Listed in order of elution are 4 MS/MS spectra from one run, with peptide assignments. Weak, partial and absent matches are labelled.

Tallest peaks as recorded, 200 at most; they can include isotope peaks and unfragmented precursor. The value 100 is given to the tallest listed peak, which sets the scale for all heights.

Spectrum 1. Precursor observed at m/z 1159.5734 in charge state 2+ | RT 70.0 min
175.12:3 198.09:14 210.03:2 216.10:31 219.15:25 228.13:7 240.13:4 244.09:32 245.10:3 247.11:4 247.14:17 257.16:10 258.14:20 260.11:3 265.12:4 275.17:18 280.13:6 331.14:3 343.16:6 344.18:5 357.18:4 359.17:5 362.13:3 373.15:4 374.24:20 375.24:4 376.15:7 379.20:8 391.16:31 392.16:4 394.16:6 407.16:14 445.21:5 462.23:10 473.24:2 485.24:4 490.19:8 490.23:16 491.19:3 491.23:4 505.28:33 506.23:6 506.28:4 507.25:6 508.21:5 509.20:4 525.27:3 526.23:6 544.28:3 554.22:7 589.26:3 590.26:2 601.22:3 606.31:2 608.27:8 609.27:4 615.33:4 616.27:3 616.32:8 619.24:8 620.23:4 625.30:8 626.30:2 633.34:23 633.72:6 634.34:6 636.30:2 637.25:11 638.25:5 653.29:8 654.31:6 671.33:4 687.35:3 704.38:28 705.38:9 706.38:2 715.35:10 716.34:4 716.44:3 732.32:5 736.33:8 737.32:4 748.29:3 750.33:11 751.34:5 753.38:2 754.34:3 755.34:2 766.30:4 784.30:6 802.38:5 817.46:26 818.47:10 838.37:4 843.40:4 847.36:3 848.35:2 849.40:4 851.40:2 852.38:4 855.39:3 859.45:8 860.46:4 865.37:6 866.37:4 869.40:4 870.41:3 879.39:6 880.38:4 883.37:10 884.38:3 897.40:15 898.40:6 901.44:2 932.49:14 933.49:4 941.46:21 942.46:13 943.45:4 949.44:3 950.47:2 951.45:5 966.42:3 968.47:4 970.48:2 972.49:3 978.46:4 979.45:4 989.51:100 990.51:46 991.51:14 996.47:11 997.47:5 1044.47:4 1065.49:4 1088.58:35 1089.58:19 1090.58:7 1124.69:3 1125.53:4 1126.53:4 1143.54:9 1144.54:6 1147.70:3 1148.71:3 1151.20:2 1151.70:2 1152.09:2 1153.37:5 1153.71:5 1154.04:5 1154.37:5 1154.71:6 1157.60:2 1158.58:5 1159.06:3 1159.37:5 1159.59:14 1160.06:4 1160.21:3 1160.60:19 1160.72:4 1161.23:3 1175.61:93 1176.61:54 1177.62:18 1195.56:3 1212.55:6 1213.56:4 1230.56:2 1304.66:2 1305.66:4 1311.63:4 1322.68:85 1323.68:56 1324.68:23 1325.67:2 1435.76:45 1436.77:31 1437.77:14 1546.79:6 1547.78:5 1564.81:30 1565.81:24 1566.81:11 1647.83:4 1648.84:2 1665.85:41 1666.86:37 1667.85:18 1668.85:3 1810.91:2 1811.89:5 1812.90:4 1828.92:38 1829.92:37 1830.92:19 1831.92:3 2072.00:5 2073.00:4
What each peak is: internal N[+0.9840]Q-CO = 216.10 | a(2) = 219.15 | internal VQ = 228.13 | internal N[+0.9840]Q = 244.09 | internal N[+0.9840]Q+i = 245.10 | internal YT-H2O = 247.11 | b(2) = 247.14 | y(2)-H2O = 257.16 | y(2)-NH3 = 258.14 | internal QM = 260.11 | internal YT = 265.12 | y(2) = 275.17 | internal AQM = 331.14 | internal TEL = 344.18 | internal GDLA = 357.18 | internal QMV = 359.17 | y(3) = 374.24 | y(3)+i = 375.24 | internal YTE-H2O = 376.15 | internal FN[+0.9840]Q = 391.16 | internal FN[+0.9840]Q+i = 392.16 | internal YTE = 394.16 | internal N[+0.9840]QY = 407.16 | a(4) = 462.23 | b(4) = 490.23 | b(4)+i = 491.23 | y(4) = 505.28 | y(4)+i = 506.28 | internal YTEL = 507.25 | internal N[+0.9840]QYT = 508.21 | internal FN[+0.9840]QY = 554.22 | a(5) = 625.30 | a(5)+i = 626.30 | y(5) = 633.34 | y(5)+i = 634.34 | b(5) = 653.29 | y(6)-NH3 = 687.35 | y(6) = 704.38 | y(6)+i = 705.38 | y(6)+2i = 706.38 | b(6)-H2O = 736.33 | b(6)-NH3 = 737.32 | b(6) = 754.34 | b(6)+i = 755.34 | y(7) = 817.46 | y(7)+i = 818.47 | b(7)-H2O = 865.37 | y(8) = 932.49 | y(8)+i = 933.49 | a(8) = 968.47 | y(17)-NH3(2+) = 970.48 | y(9)-NH3 = 972.49 | b(8)-H2O = 978.46 | y(9) = 989.51 | y(9)+i = 990.51 | y(9)+2i = 991.51 | b(8) = 996.47 | b(8)+i = 997.47 | y(10) = 1088.58 | y(10)+i = 1089.58 | y(10)+2i = 1090.58 | b(9)-H2O = 1125.53 | b(9)-H2O+i = 1126.53 | b(9) = 1143.54 | b(9)+i = 1144.54 | y(11)-H2O = 1157.60 | y(11) = 1175.61 | y(11)+i = 1176.61 | y(11)+2i = 1177.62 | b(10)-H2O = 1212.55 | b(10)-H2O+i = 1213.56 | b(10) = 1230.56 | y(12)-H2O = 1304.66 | y(12)-NH3 = 1305.66 | b(11)-H2O = 1311.63 | y(12) = 1322.68 | y(12)+i = 1323.68 | y(12)+2i = 1324.68 | y(13) = 1435.76 | y(13)+i = 1436.77 | y(13)+2i = 1437.77 | y(14)-H2O = 1546.79 | y(14)-H2O+i = 1547.78 | y(14) = 1564.81 | y(14)+i = 1565.81 | y(14)+2i = 1566.81 | y(15)-H2O = 1647.83 | y(15)-H2O+i = 1648.84 | y(15) = 1665.85 | y(15)+i = 1666.86 | y(15)+2i = 1667.85 | y(15)+3i = 1668.85 | y(16)-H2O = 1810.91 | y(16)-NH3 = 1811.89 | y(16)-NH3+i = 1812.90 | y(16) = 1828.92 | y(16)+i = 1829.92 | y(16)+2i = 1830.92 | y(16)+3i = 1831.92 | y(18) = 2072.00 | y(18)+i = 2073.00
ID: VFN[+0.9840]QYTELFSVGDLAQMVQK (confidence 90%); or VFNQ[+0.9840]YTELFSVGDLAQMVQK (confidence 5%)
The site of the modification is ambiguous.

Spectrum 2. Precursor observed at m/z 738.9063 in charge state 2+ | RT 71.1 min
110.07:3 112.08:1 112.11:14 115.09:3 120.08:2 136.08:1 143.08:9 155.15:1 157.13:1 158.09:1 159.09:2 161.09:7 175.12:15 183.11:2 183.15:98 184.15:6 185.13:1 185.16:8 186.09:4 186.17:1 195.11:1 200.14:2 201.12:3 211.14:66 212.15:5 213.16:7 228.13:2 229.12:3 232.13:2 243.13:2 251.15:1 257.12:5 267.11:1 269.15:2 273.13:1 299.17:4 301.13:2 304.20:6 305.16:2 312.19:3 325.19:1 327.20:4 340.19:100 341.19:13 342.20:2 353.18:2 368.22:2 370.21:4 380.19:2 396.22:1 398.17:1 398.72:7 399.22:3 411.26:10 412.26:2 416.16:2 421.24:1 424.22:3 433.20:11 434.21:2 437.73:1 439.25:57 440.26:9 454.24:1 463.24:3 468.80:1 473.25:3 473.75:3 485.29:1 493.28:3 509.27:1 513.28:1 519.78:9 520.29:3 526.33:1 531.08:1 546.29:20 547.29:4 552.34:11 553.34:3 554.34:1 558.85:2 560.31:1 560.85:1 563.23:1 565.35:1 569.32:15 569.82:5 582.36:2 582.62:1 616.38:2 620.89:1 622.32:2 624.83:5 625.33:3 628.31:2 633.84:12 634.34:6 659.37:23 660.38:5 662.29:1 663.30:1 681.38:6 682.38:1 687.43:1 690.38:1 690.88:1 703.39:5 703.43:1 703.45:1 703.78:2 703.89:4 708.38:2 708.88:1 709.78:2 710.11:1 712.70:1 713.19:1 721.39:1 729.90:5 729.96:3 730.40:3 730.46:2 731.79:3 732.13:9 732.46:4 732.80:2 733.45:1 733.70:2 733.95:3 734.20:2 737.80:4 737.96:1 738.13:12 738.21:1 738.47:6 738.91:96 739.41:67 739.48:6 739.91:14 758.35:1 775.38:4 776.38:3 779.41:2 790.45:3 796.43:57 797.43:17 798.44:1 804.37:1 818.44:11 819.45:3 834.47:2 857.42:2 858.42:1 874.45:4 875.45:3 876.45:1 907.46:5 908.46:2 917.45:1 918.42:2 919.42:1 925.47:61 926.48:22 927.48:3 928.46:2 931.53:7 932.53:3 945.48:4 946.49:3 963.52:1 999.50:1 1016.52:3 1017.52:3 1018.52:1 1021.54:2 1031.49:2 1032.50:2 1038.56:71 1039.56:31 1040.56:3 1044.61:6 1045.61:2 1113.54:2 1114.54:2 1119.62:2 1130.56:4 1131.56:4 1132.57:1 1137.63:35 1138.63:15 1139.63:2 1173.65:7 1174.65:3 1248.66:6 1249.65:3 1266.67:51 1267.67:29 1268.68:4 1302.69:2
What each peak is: immonium H = 110.07 | y(1)-NH3 = 158.09 | y(1) = 175.12 | a(2) = 183.15 | a(2)+i = 184.15 | internal VL-CO = 185.16 | internal VL-CO+i = 186.17 | internal EV-CO = 201.12 | b(2) = 211.14 | b(2)+i = 212.15 | internal VL = 213.16 | internal EV = 229.12 | internal LE = 243.13 | internal HL = 251.15 | internal EH = 267.11 | a(3) = 312.19 | b(3) = 340.19 | b(3)+i = 341.19 | internal LEV = 342.20 | internal LEH = 380.19 | y(6)(2+) = 398.72 | y(6)(2+)+i = 399.22 | a(4) = 411.26 | a(4)+i = 412.26 | b(4)-H2O = 421.24 | y(3) = 433.20 | y(3)+i = 434.21 | b(4) = 439.25 | b(4)+i = 440.26 | y(7)-H2O(2+) = 454.24 | y(7)(2+) = 463.24 | internal LEHL = 493.28 | y(8)(2+) = 519.78 | y(8)(2+)+i = 520.29 | y(4) = 546.29 | y(4)+i = 547.29 | b(5) = 552.34 | b(5)+i = 553.34 | b(5)+2i = 554.34 | y(9)-H2O(2+) = 560.31 | y(9)(2+) = 569.32 | y(9)(2+)+i = 569.82 | y(10)-H2O(2+) = 624.83 | y(10)-H2O(2+)+i = 625.33 | y(10)(2+) = 633.84 | y(10)(2+)+i = 634.34 | y(5) = 659.37 | y(5)+i = 660.38 | b(6) = 681.38 | b(6)+i = 682.38 | y(11)(2+) = 690.38 | y(11)(2+)+i = 690.88 | prec-H2O(2+) = 729.90 | prec-H2O(2+)+i = 730.40 | prec(2+) = 738.91 | prec(2+)+i = 739.41 | prec(2+)+2i = 739.91 | y(6)-NH3 = 779.41 | a(7) = 790.45 | y(6) = 796.43 | y(6)+i = 797.43 | y(6)+2i = 798.44 | b(7) = 818.44 | b(7)+i = 819.45 | y(7)-H2O = 907.46 | y(7)-H2O+i = 908.46 | y(7) = 925.47 | y(7)+i = 926.48 | y(7)+2i = 927.48 | b(8) = 931.53 | b(8)+i = 932.53 | y(8)-NH3 = 1021.54 | y(8) = 1038.56 | y(8)+i = 1039.56 | y(8)+2i = 1040.56 | b(9) = 1044.61 | b(9)+i = 1045.61 | y(9)-H2O = 1119.62 | y(9) = 1137.63 | y(9)+i = 1138.63 | y(9)+2i = 1139.63 | b(10) = 1173.65 | b(10)+i = 1174.65 | y(10)-H2O = 1248.66 | y(10)-H2O+i = 1249.65 | y(10) = 1266.67 | y(10)+i = 1267.67 | y(10)+2i = 1268.68 | b(11) = 1302.69
ID: [+26.0157]-ALEVLEHLLEER (confidence 50%); or something else (confidence 50%)

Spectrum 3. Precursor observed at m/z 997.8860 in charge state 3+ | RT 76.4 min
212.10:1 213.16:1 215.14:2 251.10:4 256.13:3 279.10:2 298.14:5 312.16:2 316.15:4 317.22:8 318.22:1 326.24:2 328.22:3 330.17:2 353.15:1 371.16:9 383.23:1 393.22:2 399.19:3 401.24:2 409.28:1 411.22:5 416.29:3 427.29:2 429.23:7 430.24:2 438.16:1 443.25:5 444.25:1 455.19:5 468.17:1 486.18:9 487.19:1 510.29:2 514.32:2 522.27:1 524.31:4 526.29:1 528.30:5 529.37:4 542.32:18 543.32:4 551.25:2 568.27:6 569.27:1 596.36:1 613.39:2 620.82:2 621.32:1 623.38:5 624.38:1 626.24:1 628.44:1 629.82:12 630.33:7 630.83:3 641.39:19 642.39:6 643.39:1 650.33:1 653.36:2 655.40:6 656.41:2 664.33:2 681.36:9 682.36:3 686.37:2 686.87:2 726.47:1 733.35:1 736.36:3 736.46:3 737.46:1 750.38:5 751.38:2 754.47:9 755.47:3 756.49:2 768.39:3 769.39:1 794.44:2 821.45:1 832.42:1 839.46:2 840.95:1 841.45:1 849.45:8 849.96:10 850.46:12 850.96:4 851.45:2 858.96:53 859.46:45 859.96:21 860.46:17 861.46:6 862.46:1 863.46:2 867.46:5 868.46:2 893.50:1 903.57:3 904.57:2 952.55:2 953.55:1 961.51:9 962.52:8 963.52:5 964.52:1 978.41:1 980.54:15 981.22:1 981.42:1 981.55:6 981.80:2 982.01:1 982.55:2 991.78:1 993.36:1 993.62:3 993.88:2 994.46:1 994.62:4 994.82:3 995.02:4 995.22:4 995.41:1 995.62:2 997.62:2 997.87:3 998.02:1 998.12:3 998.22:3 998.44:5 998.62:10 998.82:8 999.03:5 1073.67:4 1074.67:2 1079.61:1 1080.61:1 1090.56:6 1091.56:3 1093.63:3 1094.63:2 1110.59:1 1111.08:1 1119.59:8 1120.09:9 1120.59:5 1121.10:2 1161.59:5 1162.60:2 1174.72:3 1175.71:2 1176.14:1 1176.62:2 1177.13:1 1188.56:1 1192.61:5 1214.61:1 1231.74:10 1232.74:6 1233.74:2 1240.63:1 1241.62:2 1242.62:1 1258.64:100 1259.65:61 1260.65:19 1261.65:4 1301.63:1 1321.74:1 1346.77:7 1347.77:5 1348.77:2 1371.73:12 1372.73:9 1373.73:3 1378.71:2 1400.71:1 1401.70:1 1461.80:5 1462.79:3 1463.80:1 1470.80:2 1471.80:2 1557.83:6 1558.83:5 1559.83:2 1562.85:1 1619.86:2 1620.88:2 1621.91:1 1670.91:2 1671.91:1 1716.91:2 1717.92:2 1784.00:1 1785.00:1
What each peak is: internal PN = 212.10 | internal IV = 213.16 | internal TL = 215.14 | b(3)-H2O = 298.14 | internal DTL-H2O = 312.16 | b(3) = 316.15 | internal LIV = 326.24 | internal TLI = 328.22 | internal DTL = 330.17 | y(3) = 393.22 | internal PAET = 399.19 | a(4) = 401.24 | b(4)-H2O = 411.22 | internal TLIV = 427.29 | b(4) = 429.23 | b(4)+i = 430.24 | internal DTLI = 443.25 | internal DTLI+i = 444.25 | internal PNN[+0.9840]Q = 455.19 | a(5) = 514.32 | y(4) = 522.27 | b(5)-H2O = 524.31 | b(5) = 542.32 | b(5)+i = 543.32 | internal PNN[+0.9840]QL = 568.27 | internal PNN[+0.9840]QL+i = 569.27 | a(6) = 613.39 | y(11)-H2O(2+) = 620.82 | y(11)-H2O(2+)+i = 621.32 | b(6)-H2O = 623.38 | b(6)-H2O+i = 624.38 | y(11)(2+) = 629.82 | y(11)(2+)+i = 630.33 | y(11)(2+)+2i = 630.83 | b(6) = 641.39 | b(6)+i = 642.39 | b(6)+2i = 643.39 | y(5) = 650.33 | internal PNN[+0.9840]QLL = 681.36 | internal PNN[+0.9840]QLL+i = 682.36 | y(12)(2+) = 686.37 | y(12)(2+)+i = 686.87 | a(7) = 726.47 | b(7)-H2O = 736.46 | b(7)-H2O+i = 737.46 | b(7) = 754.47 | b(7)+i = 755.47 | y(8) = 961.51 | y(9) = 1090.56 | y(9)+i = 1091.56 | y(20)-H2O(2+) = 1110.59 | y(20)-NH3(2+) = 1111.08 | y(20)(2+) = 1119.59 | y(20)(2+)+i = 1120.09 | y(20)(2+)+2i = 1120.59 | y(20)(2+)+3i = 1121.10 | y(10) = 1161.59 | y(10)+i = 1162.60 | y(21)(2+) = 1176.14 | y(11)-H2O = 1240.63 | y(11)-NH3 = 1241.62 | y(11)-NH3+i = 1242.62 | y(11) = 1258.64 | y(11)+i = 1259.65 | y(11)+2i = 1260.65 | y(11)+3i = 1261.65 | b(12) = 1321.74 | y(12) = 1371.73 | y(12)+i = 1372.73 | y(12)+2i = 1373.73 | y(13) = 1470.80 | y(13)+i = 1471.80 | y(14) = 1557.83 | y(14)+i = 1558.83 | y(14)+2i = 1559.83 | y(15) = 1670.91 | y(15)+i = 1671.91 | y(16) = 1784.00 | y(16)+i = 1785.00
ID: VDTLIVIPNN[+0.9840]QLLSVIPAETPLQEAFR (confidence 45%); or VDTLIVIPN[+0.9840]NQLLSVIPAETPLQEAFR (confidence 40%); or VDTLIVIPNNQ[+0.9840]LLSVIPAETPLQEAFR (confidence 10%)
The site of the modification is ambiguous.

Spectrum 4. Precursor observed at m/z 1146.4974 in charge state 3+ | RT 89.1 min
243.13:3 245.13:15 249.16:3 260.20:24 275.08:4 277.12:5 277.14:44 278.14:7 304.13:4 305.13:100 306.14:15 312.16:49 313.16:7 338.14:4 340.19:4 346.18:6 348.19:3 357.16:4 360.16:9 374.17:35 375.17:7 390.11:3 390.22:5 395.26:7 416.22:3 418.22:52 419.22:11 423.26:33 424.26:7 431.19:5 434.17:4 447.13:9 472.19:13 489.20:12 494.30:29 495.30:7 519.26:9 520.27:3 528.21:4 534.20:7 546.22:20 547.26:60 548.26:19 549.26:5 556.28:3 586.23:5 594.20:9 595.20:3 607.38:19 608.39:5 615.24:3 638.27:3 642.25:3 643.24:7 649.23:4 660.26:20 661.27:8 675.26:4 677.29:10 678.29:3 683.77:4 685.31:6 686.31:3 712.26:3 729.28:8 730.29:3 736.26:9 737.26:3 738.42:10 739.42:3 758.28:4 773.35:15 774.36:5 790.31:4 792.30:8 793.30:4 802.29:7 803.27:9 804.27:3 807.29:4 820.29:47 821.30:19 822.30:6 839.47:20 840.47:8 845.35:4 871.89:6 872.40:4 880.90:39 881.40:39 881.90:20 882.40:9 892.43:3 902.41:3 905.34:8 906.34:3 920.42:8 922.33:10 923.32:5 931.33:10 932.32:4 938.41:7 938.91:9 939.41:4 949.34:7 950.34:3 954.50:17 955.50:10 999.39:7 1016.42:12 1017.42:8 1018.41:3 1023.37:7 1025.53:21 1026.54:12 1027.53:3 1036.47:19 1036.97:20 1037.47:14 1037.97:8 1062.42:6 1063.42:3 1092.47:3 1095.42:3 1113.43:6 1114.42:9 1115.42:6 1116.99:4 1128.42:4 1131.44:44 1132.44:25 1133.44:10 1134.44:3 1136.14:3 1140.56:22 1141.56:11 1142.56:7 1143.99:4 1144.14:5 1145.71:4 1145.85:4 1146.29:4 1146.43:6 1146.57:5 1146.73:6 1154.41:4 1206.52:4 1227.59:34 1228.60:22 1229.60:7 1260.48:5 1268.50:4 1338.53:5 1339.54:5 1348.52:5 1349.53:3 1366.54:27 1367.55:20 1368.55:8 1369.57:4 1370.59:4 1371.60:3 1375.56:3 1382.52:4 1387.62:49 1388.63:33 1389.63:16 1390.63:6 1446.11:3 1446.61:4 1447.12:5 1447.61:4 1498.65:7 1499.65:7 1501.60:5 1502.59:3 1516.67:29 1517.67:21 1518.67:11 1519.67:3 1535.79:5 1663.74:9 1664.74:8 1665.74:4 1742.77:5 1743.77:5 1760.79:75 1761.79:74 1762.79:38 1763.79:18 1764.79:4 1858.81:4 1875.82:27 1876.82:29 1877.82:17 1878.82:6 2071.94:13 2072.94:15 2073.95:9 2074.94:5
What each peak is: internal IE = 243.13 | internal PF = 245.13 | y(2) = 260.20 | internal NC[+57.0215] = 275.08 | internal EF = 277.12 | a(2) = 277.14 | a(2)+i = 278.14 | b(2) = 305.13 | b(2)+i = 306.14 | internal PVD = 312.16 | internal PVD+i = 313.16 | internal IEP = 340.19 | internal TML = 346.18 | internal LAY = 348.19 | internal C[+57.0215]PV = 357.16 | internal DPF = 360.16 | internal PEF = 374.17 | internal PEF+i = 375.17 | internal DNC[+57.0215] = 390.11 | a(3) = 390.22 | b(3) = 418.22 | b(3)+i = 419.22 | y(3) = 423.26 | y(3)+i = 424.26 | internal PEFG = 431.19 | internal FGDN = 434.17 | internal GDNC[+57.0215] = 447.13 | internal C[+57.0215]PVD = 472.19 | internal DPFE = 489.20 | y(4) = 494.30 | y(4)+i = 495.30 | a(4) = 519.26 | a(4)+i = 520.27 | internal PFEC[+57.0215] = 534.20 | internal PEFGD = 546.22 | b(4) = 547.26 | b(4)+i = 548.26 | b(4)+2i = 549.26 | internal PVDPF = 556.28 | y(5) = 607.38 | y(5)+i = 608.39 | internal PEFGDN = 660.26 | internal PEFGDN+i = 661.27 | y(12)-H2O(2+) = 685.31 | internal PFEC[+57.0215]SD = 736.26 | internal PFEC[+57.0215]SD+i = 737.26 | y(6) = 738.42 | y(6)+i = 739.42 | b(6) = 773.35 | b(6)+i = 774.36 | y(7) = 839.47 | y(7)+i = 840.47 | y(15)-H2O(2+) = 871.89 | y(15)-H2O(2+)+i = 872.40 | y(15)(2+) = 880.90 | y(15)(2+)+i = 881.40 | y(15)(2+)+2i = 881.90 | y(15)(2+)+3i = 882.40 | a(7) = 892.43 | b(7)-H2O = 902.41 | b(7) = 920.42 | y(16)(2+) = 938.41 | y(16)(2+)+i = 938.91 | y(8) = 954.50 | y(8)+i = 955.50 | y(9) = 1025.53 | y(9)+i = 1026.54 | y(9)+2i = 1027.53 | y(18)(2+) = 1036.47 | y(18)(2+)+i = 1036.97 | y(18)(2+)+2i = 1037.47 | y(18)(2+)+3i = 1037.97 | b(9) = 1092.47 | y(10) = 1140.56 | y(10)+i = 1141.56 | y(10)+2i = 1142.56 | b(10) = 1206.52 | y(11) = 1227.59 | y(11)+i = 1228.60 | y(11)+2i = 1229.60 | b(11)-H2O = 1348.52 | b(11)-H2O+i = 1349.53 | b(11) = 1366.54 | b(11)+i = 1367.55 | b(11)+2i = 1368.55 | y(12)-NH3 = 1370.59 | y(12)-NH3+i = 1371.60 | y(12) = 1387.62 | y(12)+i = 1388.63 | y(12)+2i = 1389.63 | y(12)+3i = 1390.63 | y(25)(2+) = 1446.11 | y(25)(2+)+i = 1446.61 | y(25)(2+)+2i = 1447.12 | y(13)-H2O = 1498.65 | y(13)-H2O+i = 1499.65 | y(13) = 1516.67 | y(13)+i = 1517.67 | y(13)+2i = 1518.67 | y(13)+3i = 1519.67 | y(14) = 1663.74 | y(14)+i = 1664.74 | y(14)+2i = 1665.74 | y(15)-H2O = 1742.77 | y(15)-H2O+i = 1743.77 | y(15) = 1760.79 | y(15)+i = 1761.79 | y(15)+2i = 1762.79 | y(15)+3i = 1763.79 | y(16) = 1875.82 | y(16)+i = 1876.82 | y(16)+2i = 1877.82 | y(16)+3i = 1878.82 | y(18) = 2071.94 | y(18)+i = 2072.94 | y(18)+2i = 2073.95 | y(18)+3i = 2074.94
ID: [+26.0157]-MFIEPEFGDNC[+57.0215]PVDPFEC[+57.0215]SDADTMLAYLK (confidence 90%)

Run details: The biological source of the sample is Synechocystis sp. PCC 6803 substr. GT-I. Sample details: strain: PCC 6803 substrain GT-I; material: cells; medium: BG-11; setting: turbidostat photobioreactor, artificial day-night light regime, 7% CO2. Proteins were subjected to digestion with trypsin. For these measurements the instrument was Q Exactive HF and fragmentation was done by HCD.